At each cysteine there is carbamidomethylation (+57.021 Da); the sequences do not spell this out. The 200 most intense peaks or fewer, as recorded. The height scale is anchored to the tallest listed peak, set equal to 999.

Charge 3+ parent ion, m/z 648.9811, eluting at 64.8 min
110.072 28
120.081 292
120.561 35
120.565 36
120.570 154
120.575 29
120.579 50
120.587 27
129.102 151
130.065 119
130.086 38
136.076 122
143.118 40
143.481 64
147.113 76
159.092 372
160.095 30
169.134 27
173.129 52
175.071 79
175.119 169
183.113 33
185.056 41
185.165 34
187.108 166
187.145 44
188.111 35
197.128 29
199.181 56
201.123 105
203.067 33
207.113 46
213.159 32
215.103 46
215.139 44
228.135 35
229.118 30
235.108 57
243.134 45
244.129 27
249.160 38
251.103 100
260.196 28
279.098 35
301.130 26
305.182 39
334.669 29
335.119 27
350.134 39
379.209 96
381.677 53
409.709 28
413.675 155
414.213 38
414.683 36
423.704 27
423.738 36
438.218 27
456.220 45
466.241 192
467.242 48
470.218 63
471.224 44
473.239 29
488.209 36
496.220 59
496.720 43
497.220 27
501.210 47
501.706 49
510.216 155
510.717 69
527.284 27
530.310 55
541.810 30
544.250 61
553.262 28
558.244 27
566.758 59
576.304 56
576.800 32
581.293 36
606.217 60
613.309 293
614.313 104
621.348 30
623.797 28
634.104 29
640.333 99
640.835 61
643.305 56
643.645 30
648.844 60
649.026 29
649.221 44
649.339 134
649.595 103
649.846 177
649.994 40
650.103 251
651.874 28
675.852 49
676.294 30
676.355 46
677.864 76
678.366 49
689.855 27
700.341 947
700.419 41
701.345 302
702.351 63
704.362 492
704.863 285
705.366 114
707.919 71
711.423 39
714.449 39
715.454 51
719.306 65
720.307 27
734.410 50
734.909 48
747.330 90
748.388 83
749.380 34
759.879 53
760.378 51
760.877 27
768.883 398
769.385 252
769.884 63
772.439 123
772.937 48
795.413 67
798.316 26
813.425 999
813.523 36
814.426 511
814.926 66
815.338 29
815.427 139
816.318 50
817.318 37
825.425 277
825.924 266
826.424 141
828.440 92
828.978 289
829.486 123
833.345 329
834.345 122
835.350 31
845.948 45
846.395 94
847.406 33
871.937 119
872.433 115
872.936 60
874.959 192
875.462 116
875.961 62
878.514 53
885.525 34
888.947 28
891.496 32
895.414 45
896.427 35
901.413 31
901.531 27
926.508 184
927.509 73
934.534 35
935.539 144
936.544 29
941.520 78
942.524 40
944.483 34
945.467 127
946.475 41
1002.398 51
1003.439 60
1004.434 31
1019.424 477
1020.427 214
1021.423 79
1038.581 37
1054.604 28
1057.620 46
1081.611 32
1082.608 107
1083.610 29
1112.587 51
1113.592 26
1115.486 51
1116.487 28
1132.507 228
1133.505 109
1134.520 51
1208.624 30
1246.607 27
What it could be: {"KDSDCLNWLLSFSGFR": "99%"}
Modified residues: only the fixed ones
Calculated mass: 1943.9200 Da
Mass error: +0.8 ppm
Share of listed intensity explained: 44%
Bond coverage: 11 of 15
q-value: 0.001
Precursor neutral mass: 1943.921 Da
Peptide ends: one end was not made by the enzyme
Assigned peaks: y_7 = 813.425; y_6 = 700.341; y_7 13C = 814.426; b_8 = 1019.424; imm. W = 159.092; b_7 = 833.345; y_6 13C = 701.345; y_5 = 613.309; imm. F = 120.081; b_9 = 1132.507; b_8 13C = 1020.427; y_4 = 466.241; y_8 = 926.508; y_1 = 175.119; b_8++ = 510.216; y_7 13C2 = 815.427; b_7 13C = 834.345; b_9 13C = 1133.505; int(LS) = 201.123; y_5 13C = 614.313; y_3 = 379.209; int(DS-CO) = 175.071; b_8 13C2 = 1021.423; y_8 13C = 927.509; b_8++ 13C = 510.717; y_7-H2O = 795.413; b_6 = 719.306; y_6 13C2 = 702.351; b_5 = 606.217; b_9++ = 566.758; int(SF) = 235.108; parent-NH3+++ = 643.305; int(LS-CO) = 173.129; b_9-NH3 = 1115.486; b_8-NH3 = 1002.398; y_9 = 1112.587; b_7-NH3 = 816.318; b_8-NH3++ = 501.706; y_4 13C = 467.242; b_8-H2O++ = 501.210; int(SF-CO) = 207.113; int(DS-H2O) = 185.056; int(LNW) = 414.213; b_7-NH3 13C = 817.318; int(LN) = 228.135; int(DS) = 203.067; int(LS-H2O) = 183.113; b_7 13C2 = 835.350; imm. W 13C = 160.095; parent-NH3+++ 13C = 643.645; y_10-H2O = 1208.624; b_7-H2O = 815.338; b_9-NH3 13C = 1116.487; b_2 = 244.129; b_9-NH3++ = 558.244; b_6 13C = 720.307; y_9 13C = 1113.592; int(NW) = 301.130

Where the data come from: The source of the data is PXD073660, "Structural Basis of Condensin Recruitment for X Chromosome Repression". The origin of the sample is Caenorhabditis elegans. Experimental condition: treatment: BS3 cross-linking; dose: 0.5 mM BS3; extract: in-gel trypsin digest of cross-linked bands. Proteolytic enzyme: trypsin. Measurements were performed with Orbitrap Ascend as the instrument.